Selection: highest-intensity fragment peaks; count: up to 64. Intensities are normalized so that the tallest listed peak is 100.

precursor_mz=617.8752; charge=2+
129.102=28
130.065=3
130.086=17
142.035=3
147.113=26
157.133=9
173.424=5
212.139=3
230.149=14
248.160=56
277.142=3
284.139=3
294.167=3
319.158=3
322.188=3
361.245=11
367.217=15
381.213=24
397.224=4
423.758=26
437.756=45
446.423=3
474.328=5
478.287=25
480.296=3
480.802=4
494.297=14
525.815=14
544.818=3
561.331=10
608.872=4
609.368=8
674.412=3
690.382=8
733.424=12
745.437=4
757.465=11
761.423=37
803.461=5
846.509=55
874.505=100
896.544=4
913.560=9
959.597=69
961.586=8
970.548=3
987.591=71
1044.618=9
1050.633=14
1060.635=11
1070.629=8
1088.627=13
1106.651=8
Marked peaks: {"y1": 147.113, "y2": 248.160, "y3": 361.245, "y4": 474.328, "y6": 757.465, "y7": 913.560, "y8": 1050.633, "y8 2+": 525.815, "y9 2+": 561.331, "b3": 322.188, "b4": 478.287, "b6": 761.423, "b6 2+": 381.213, "b7": 874.505, "b7 2+": 437.756, "b8": 987.591, "b8 2+": 494.297, "b9": 1088.627, "b9 2+": 544.818, "y1-H2O": 129.102, "y1-NH3": 130.086, "y2-H2O": 230.149, "y7-NH3": 896.544, "b9-H2O": 1070.629, "a2": 157.133, "a6": 733.424, "a7": 846.509, "a8": 959.597, "a9": 1060.635, "precursor-H2O 2+": 608.872, "precursor-NH3 2+": 609.368, "internal PW": 284.139, "internal HR": 294.167, "internal PWL": 397.224}
Potential peptides:
- LAHRPWLITK (99%)
Mods: none; Chemical formula: C59H95N17O12; Mass error: +1.0 ppm; Intensity explained: 86%; Bond coverage: 8 of 9; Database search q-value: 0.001; Neutral mass: 1233.736 Da; Residues the ladder does not order: P5-W6

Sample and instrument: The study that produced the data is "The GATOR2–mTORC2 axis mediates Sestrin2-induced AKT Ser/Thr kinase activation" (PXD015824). Biological source: Homo sapiens. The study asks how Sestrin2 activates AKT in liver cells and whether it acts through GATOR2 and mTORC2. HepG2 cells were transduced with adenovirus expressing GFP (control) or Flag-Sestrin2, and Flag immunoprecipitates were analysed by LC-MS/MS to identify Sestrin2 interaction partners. Sample details: strain: HepG2; material: cell lysate; extract: anti-Flag pull-down; time: 24 h after adenovirus. Enzymatic digestion was performed using trypsin. Data were collected with HCD fragmentation on Orbitrap Fusion.